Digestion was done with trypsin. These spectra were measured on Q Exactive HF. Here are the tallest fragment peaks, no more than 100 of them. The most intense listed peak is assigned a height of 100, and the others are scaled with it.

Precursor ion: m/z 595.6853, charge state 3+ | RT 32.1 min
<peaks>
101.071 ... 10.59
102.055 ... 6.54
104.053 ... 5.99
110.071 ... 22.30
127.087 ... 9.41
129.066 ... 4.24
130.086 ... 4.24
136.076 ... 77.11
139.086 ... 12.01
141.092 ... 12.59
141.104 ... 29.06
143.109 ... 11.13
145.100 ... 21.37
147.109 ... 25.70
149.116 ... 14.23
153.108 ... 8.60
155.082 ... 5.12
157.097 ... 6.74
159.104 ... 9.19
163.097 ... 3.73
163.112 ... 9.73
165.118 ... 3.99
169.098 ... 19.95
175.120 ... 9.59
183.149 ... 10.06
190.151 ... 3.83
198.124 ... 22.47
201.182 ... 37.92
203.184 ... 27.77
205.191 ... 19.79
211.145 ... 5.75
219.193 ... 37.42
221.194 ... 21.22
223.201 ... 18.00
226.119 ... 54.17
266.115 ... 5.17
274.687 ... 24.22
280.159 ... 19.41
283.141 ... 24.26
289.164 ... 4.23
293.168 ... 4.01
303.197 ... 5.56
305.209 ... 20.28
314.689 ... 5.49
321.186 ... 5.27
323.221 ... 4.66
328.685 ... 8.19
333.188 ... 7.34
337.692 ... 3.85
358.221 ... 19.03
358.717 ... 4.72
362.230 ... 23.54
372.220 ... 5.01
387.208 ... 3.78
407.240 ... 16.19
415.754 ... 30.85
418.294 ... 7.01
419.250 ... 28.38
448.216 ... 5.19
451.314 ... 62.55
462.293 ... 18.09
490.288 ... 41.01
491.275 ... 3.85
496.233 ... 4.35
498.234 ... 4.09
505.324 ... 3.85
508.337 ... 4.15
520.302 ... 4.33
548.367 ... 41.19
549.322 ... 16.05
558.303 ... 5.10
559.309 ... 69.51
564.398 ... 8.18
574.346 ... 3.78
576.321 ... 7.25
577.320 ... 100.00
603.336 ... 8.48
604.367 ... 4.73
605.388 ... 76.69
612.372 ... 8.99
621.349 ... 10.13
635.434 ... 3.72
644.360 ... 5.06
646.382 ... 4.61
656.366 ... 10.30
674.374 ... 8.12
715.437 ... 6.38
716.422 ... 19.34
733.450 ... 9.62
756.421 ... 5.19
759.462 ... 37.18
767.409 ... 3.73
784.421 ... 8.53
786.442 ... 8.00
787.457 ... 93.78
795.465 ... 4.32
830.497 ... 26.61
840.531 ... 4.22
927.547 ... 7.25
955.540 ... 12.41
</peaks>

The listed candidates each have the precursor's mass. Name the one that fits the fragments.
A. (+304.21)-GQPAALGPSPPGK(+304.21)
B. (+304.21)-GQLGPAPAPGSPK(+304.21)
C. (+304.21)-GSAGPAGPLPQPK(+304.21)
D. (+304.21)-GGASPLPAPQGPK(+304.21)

(D)
Number of matched b and y ions: 6 for A, 5 for B, 7 for C and 15 for D.

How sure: 99%
Annotation:
ion	m/z
b4	577.320
b6	787.457
y3	605.388
b4-H2O	559.309
y1	451.314
internal PQ	226.119
y2	548.367
b3	490.288
a6	759.462
y5++	415.754
b2	419.250
y5	830.497
y2++	274.687
b1	362.230
internal PQ-CO	198.124
tag ion	305.209
internal PA	169.098
y4-NH3	716.422
a3	462.293
y5-NH3++	407.240
a4	549.322
b8	955.540
Imm-Q	101.071
b5-H2O	656.366
y4	733.450
internal GP-CO	127.087
b5	674.374
a8	927.547
y4-H2O	715.437
y3++	303.197
internal GP	155.082
y4-NH3++	358.717
a5	646.382
internal GA	129.066
y7-NH3++	491.275